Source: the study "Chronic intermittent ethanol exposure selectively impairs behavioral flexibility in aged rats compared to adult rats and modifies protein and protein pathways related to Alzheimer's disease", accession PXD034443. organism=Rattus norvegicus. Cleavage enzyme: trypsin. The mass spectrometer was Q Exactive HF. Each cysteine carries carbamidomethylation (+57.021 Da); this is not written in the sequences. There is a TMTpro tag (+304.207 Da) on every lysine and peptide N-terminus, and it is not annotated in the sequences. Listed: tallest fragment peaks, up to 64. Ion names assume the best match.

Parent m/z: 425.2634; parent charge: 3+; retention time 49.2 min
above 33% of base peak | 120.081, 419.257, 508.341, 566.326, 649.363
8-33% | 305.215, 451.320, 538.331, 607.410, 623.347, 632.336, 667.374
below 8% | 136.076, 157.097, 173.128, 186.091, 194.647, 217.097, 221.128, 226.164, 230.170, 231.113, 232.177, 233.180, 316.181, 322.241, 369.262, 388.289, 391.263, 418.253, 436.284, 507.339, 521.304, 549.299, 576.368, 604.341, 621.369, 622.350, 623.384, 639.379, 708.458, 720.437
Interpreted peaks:
451.32  y1 +K
226.16  y1^2+
508.34  y2 +G
607.41  y3 +V
667.37  b4
649.36  b4-H2O
639.38  a4
419.26  parent-H2O^3+
157.10  internal-VG
120.08  imm(F)
305.22  whole tag
Ranking:
1. AGSFVGK - 65%
2. none of these - 35%